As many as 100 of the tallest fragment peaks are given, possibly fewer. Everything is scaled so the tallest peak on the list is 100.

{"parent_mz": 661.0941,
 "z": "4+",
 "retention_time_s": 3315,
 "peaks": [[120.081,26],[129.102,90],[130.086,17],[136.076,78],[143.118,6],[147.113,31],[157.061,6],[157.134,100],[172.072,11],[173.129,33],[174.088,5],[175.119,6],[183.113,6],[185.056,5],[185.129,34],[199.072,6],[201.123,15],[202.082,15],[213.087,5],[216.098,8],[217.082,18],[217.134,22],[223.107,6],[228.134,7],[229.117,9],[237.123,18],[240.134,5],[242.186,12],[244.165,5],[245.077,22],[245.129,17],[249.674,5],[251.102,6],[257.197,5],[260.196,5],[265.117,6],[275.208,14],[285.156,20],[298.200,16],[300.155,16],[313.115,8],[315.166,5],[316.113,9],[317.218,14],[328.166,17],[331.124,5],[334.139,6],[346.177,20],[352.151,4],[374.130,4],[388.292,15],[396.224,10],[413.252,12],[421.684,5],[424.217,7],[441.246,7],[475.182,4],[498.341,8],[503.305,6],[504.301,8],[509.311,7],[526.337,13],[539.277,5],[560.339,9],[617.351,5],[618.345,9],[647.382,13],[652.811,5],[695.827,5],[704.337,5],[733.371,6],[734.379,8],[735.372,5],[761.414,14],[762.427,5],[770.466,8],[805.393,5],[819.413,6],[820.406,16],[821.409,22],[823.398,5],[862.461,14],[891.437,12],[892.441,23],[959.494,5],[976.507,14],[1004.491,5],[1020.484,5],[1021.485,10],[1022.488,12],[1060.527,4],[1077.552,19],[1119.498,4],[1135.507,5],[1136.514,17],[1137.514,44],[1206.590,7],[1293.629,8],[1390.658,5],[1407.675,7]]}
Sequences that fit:
  LKNGIPFTYSINSETNTNSGDIKK (confidence 99%)
Mods: none; Molecular formula: C115H185N31O40; Precursor mass error: +2.9 ppm; Matched intensity: 43%; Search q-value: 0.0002; From protein: Outer membrane protein beta-barrel domain-containing protein (TDE_2674, Q73JA1); Residues: 227-250; Protein's organism: Treponema denticola
What each peak is: 147.113 -> y1 | 275.208 -> y2 | 388.292 -> y3 | 560.339 -> y5 | 647.382 -> y6 | 761.414 -> y7 | 862.461 -> y8 | 976.507 -> y9 | 1077.552 -> y10 | 539.277 -> y10(2+) | 1206.590 -> y11 | 1293.629 -> y12 | 1407.675 -> y13 | 704.337 -> y13(2+) | 242.186 -> b2 | 413.252 -> b4 | 526.337 -> b5 | 770.466 -> b7 | 129.102 -> y1-18 | 130.086 -> y1-17 | 257.197 -> y2-18 | 959.494 -> y9-17 | 1060.527 -> y10-17 | 1390.658 -> y13-17 | 695.827 -> y13-17(2+) | 396.224 -> b4-17 | 509.311 -> b5-17 | 498.341 -> a5 | 285.156 -> internal-NGI | 313.115 -> internal-NSE-18 | 315.166 -> internal-SIN | 328.166 -> internal-PFT-18 | 331.124 -> internal-NSE | 334.139 -> internal-TYS-18 | 346.177 -> internal-PFT | 352.151 -> internal-TYS | 374.130 -> internal-NSGD | 120.081 -> Imm-F | 136.076 -> Imm-Y

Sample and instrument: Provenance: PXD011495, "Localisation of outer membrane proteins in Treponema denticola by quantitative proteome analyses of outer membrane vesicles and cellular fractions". The material is from Treponema denticola ATCC 35405. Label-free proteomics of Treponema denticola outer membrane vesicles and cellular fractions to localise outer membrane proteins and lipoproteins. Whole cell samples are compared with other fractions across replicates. The sample: strain: ATCC 35405. For digestion, trypsin was used. Recorded on Q Exactive.